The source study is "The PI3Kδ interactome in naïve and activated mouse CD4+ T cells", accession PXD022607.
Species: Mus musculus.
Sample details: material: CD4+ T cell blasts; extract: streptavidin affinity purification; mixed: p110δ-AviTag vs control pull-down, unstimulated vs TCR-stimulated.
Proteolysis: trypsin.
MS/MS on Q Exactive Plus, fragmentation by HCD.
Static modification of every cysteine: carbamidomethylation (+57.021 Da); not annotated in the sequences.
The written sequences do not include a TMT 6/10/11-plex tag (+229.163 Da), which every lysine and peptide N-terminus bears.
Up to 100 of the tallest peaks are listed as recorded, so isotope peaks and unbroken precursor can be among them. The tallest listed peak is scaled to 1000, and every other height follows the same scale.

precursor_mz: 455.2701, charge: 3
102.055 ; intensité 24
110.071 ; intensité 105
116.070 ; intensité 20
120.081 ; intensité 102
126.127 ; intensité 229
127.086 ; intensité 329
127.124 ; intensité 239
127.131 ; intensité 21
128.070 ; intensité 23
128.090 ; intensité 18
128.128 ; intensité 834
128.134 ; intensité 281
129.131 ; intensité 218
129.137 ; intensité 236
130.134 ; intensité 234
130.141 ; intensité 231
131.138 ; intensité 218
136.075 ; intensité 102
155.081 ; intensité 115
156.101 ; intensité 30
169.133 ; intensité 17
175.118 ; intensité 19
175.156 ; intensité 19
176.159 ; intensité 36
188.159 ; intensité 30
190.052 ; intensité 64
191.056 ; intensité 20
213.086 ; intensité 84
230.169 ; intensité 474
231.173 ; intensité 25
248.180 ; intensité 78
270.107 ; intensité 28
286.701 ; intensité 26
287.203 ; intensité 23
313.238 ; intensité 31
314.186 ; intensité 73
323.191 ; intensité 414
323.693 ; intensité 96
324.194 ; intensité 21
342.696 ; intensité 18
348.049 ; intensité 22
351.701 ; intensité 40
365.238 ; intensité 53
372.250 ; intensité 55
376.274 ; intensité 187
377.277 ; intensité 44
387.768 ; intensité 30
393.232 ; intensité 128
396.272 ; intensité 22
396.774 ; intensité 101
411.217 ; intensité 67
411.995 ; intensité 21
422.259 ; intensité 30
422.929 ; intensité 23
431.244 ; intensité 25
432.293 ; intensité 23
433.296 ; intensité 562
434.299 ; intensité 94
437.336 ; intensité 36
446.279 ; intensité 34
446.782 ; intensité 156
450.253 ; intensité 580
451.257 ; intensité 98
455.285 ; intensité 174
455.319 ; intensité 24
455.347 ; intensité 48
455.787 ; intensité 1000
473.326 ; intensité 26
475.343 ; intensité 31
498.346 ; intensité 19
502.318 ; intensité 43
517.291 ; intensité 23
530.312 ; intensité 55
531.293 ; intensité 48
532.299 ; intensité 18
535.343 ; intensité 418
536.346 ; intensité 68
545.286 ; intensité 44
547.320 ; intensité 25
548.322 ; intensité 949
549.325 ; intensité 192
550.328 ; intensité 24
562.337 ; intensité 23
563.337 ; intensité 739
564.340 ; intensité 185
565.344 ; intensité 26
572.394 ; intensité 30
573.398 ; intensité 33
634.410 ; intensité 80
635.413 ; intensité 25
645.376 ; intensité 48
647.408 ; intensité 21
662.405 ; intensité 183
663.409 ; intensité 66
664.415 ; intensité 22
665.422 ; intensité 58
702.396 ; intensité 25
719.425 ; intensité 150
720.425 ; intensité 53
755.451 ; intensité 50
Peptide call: YGLVGPN(+0.98)GK
Posterior probability: 0.99
Elemental formula: C57[13C]8H104N12[15N]2O17
Calculated monoisotopic mass: 1362.7913 Da
Error: -2.1 ppm
Matched intensity: 76%
Bond coverage: 8 of 8
From protein: ATP-binding cassette sub-family F member 1 (Abcf1, Q6P542)
Protein positions: 324-332
Measured neutral mass: 1362.788 Da
Order not fixed by the main ion series: none
Fragment matches: tag reporter (126.127), internal GP-28 (127.086), tag reporter (127.124), tag reporter (127.131), tag reporter (128.128), tag reporter (128.134), tag reporter (129.131), tag reporter (129.137), tag reporter (130.134), tag reporter (130.141), tag reporter (131.138), imm. Y (136.075), internal GP (155.081), internal PN(+0.98) (213.086), whole tag (230.169), whole tag iso1 (231.173), internal GPN(+0.98) (270.107), y4^2 (323.191), y4^2 iso1 (323.693), y4^2 iso2 (324.194), y5^2 (351.701), a1 (365.238), y1 (376.274), y1 iso1 (377.277), b1 (393.232), a2 (422.259), y2 (433.296), y2 iso1 (434.299), b2 (450.253), b2 iso1 (451.257), y3-18 (530.312), y3-17 (531.293), y3-17 iso1 (532.299), a3 (535.343), a3 iso1 (536.346), y3 (548.322), y3 iso1 (549.325), y3 iso2 (550.328), b3 (563.337), b3 iso1 (564.340), b3 iso2 (565.344), a4 (634.410), a4 iso1 (635.413), y4 (645.376), b4 (662.405), b4 iso1 (663.409), b4 iso2 (664.415), y5 (702.396), b5 (719.425), b5 iso1 (720.425)